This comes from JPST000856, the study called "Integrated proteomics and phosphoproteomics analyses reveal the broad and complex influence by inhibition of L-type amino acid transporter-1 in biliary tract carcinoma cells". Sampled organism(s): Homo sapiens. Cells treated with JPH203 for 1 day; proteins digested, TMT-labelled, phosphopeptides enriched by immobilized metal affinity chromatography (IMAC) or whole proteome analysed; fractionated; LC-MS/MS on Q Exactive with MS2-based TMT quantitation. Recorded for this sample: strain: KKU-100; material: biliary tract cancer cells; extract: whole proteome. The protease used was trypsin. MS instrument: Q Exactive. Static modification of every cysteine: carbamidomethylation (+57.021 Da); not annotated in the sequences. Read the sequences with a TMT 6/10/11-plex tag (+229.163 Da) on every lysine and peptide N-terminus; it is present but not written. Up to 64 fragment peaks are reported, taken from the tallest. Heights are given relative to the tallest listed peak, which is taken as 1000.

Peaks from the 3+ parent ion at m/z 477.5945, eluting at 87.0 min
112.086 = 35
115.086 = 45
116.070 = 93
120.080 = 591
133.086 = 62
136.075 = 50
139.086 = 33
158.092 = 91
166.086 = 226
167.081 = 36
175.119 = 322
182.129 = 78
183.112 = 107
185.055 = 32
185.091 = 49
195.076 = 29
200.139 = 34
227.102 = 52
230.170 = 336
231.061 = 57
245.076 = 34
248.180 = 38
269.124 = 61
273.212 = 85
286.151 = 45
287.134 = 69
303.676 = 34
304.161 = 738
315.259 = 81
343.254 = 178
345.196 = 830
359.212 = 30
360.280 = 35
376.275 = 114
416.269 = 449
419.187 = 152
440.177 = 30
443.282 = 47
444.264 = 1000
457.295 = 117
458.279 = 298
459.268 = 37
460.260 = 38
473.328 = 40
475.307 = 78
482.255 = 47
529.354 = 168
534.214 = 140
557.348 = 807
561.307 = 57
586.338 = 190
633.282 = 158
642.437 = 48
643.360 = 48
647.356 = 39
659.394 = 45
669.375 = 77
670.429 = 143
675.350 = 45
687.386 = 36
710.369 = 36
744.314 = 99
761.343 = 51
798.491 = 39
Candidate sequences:
1. DVLLQVDDER (prob. 99%)
PTMs: only the fixed ones
Formula: C58[13C]4H104N15[15N]O22
Monoisotopic mass: 1429.7616 Da
Precursor error: +0.1 ppm
Share of listed intensity explained: 63%
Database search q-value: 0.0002
From protein: Myosin-9 (MYH9, P35579)
Location: 1846-1855
Species: Homo sapiens
Measured neutral mass: 1429.762 Da
Stretches of unproven order: none
Peak identities:
444.264  b2
345.196  b1
557.348  b3
304.161  y2
416.269  a2
230.170  cleaved tag
175.119  y1
529.354  a3
633.282  y5
419.187  y3
670.429  b4
534.214  y4
744.314  y6-NH3
158.092  y1-NH3
287.134  y2-NH3
231.061  internal DD
761.343  y6
642.437  a4
286.151  y2-H2O
798.491  b5
112.086  immonium R-NH3
245.076  internal DE